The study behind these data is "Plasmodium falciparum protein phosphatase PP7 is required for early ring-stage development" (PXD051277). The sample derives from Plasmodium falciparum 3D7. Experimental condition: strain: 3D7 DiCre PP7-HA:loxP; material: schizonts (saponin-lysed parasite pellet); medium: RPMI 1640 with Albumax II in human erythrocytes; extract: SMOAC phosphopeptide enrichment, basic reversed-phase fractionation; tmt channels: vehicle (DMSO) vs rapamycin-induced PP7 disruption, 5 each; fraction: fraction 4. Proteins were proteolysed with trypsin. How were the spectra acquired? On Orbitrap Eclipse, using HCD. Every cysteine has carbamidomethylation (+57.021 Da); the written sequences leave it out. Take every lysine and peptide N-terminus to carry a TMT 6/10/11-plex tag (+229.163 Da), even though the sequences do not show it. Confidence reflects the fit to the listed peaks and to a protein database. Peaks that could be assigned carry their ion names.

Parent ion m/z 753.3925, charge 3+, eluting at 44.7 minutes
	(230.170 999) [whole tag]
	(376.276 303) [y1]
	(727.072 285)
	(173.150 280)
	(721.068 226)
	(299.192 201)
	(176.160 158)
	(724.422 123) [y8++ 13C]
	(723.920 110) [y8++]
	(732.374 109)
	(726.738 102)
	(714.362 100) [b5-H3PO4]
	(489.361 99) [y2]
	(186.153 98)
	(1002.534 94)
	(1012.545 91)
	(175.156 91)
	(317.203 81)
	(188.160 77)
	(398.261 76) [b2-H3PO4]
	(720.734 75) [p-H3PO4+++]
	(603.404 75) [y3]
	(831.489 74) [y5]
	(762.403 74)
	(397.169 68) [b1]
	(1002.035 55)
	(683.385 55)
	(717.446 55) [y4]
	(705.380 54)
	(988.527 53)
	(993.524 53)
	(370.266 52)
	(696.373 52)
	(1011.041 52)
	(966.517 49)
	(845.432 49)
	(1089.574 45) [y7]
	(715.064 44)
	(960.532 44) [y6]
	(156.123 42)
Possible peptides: {"S(ph)VSNDKEENNNLK": "90%", "SVS(ph)NDKEENNNLK": "5%"}
Positional isomers that this scan does not fully resolve.
PTMs: phosphorylation on S1 | Elemental formula: C83[13C]12H160N22[15N]3O35P | Mass error: -0.1 ppm | Bonds covered: 9 of 12 | From protein: Helicase SKI2W, putative (PF3D7_0909900, Q8I353) | Residues: 32-44 | Precursor neutral mass: 2257.156 Da